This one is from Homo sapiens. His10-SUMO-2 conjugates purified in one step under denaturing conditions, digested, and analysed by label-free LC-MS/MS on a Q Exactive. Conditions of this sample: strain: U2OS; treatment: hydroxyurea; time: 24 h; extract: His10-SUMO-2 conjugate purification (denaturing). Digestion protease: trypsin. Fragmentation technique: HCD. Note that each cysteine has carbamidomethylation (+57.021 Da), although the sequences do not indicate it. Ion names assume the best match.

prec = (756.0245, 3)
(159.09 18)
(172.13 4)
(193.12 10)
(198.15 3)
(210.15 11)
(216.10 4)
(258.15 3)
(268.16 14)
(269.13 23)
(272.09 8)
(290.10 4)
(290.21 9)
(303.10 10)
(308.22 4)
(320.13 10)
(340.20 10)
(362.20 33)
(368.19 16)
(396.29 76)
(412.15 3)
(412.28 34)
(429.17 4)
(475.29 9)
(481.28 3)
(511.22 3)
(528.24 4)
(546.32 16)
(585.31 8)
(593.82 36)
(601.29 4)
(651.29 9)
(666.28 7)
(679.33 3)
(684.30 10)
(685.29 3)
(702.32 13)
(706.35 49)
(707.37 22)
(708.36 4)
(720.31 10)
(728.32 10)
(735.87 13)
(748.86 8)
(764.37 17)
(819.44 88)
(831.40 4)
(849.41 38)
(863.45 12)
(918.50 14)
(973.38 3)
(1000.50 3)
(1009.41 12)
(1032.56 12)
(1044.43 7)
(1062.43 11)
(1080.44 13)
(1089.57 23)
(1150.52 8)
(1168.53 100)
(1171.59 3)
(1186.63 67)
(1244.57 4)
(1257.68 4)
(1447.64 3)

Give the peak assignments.
362.20 y3
475.29 y4
546.32 y5
706.35 y6
819.44 y7
918.50 y8
1032.56 y9
1089.57 y10
1186.63 y11
593.82 y11(2+)
1257.68 y12
720.31 b8
1009.41 b11
1080.44 b12
1447.64 b16
258.15 y2-NH3
585.31 y11-NH3(2+)
429.17 b5-H2O
1062.43 b12-H2O
216.10 int. SQ
269.13 int. PGN
272.09 int. SSD-H2O
290.10 int. SSD
368.19 int. PGNV
481.28 int. PGNVL

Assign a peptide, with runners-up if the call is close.
SSQGSSSVSSDAPGNVLCALSQK, very high, 99%

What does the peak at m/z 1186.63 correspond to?
It is y11 at m/z 1186.63: the last 11 residues (PGNVLCALSQK), charge 1+.

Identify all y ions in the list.
y3, y4, y5, y6, y7, y8, y9, y10, y11 and y12.